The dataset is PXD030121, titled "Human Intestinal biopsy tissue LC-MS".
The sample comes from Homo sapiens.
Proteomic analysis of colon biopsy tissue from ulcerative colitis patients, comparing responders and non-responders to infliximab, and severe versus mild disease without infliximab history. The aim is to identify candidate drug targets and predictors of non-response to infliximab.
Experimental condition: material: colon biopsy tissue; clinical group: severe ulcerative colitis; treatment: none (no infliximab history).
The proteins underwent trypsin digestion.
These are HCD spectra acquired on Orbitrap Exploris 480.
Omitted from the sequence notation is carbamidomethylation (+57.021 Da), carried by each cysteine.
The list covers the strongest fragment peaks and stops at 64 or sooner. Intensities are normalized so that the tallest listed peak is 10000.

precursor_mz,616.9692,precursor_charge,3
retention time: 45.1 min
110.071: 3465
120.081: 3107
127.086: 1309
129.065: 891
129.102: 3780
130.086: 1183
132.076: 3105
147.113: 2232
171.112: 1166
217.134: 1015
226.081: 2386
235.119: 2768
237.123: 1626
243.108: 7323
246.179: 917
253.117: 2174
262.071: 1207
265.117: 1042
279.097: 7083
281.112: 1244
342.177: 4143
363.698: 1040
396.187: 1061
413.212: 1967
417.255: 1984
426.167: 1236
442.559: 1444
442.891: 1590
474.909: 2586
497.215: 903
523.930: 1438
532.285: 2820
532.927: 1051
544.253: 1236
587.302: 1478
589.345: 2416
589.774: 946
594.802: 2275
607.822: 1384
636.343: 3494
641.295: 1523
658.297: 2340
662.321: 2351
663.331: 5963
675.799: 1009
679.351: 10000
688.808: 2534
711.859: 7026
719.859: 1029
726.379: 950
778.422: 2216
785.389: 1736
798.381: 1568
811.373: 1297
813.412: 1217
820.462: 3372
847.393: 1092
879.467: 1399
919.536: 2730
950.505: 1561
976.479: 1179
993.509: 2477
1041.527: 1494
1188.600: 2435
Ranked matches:
  NQVAMNPTNTVFDAK[+43.0058]R (strong)
Formula: C77H125N25O26S
Theoretical neutral mass: 1847.8948 Da
Precursor error: -4.9 ppm
Share of listed intensity explained: 34%
Backbone bonds with an ion: 11 of 15
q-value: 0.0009
Protein: Heat shock cognate 71 kDa protein (HSPA8, P11142)
Protein positions: 57-72
Protein's organism: Homo sapiens
Measured neutral mass: 1847.886 Da
Order taken from the database: N1-Q2, P7-T8, A14-R16
Marked peaks:
Imm-F: 120.08
b(2)-NH3: 226.08
b(2): 243.11
b(3): 342.18
b(4)-NH3: 396.19
b(4): 413.21
y(3): 417.26
y(4): 532.29
b(5): 544.25
y(10)-H2O++: 587.30
b(6): 658.30
y(5)-NH3: 662.32
y(5): 679.35
y(6): 778.42
y(7): 879.47
y(8)-NH3: 976.48
y(8): 993.51